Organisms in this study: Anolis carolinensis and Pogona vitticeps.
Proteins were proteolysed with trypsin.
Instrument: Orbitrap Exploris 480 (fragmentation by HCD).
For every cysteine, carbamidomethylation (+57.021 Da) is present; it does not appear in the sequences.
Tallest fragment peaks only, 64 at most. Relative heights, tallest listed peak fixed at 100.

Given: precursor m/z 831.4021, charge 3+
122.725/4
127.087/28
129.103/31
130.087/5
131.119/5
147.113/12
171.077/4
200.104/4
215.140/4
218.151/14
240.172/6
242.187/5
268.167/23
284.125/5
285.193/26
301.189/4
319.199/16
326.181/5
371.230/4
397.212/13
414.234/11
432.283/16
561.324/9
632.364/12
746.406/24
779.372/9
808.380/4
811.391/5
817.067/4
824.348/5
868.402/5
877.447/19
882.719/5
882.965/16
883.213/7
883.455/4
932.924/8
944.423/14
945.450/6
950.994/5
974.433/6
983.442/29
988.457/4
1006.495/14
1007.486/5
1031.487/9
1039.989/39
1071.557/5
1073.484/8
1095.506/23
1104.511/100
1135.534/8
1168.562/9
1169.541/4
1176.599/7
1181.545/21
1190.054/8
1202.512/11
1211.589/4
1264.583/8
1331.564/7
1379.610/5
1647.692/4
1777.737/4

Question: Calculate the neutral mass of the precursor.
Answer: 2491.184 Da, found by subtracting 1.00728 from the m/z and multiplying the difference by 3.

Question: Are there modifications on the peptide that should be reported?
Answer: No modification to report.

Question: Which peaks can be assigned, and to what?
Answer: y1 +K at 147.113 | y2 +A at 218.151 | y3 +T at 319.199 | y4 +L at 432.283 | y5 +E at 561.324 | y6 +A at 632.364 | y7 +N at 746.406 | y8 +M at 877.447 | y9 +E at 1006.495 | y10 +E at 1135.534 | y11 +E at 1264.583 | y12 +D at 1379.610 | b13^2 at 808.380 | y1-H2O at 129.103 | y1-NH3 at 130.087 | y3-H2O at 301.189 | b10-NH3 at 1211.589

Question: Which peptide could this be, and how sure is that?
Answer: VKEQTERLEDEEEMNAELTAK 99%

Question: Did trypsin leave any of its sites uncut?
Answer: 2, on the C-terminal side of K2 and R7.

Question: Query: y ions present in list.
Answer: y1, y2, y3, y4, y5, y6, y7, y8, y9, y10, y11 and y12.

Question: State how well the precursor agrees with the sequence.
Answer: The error is +3.9 ppm relative to the theoretical m/z of 831.3989.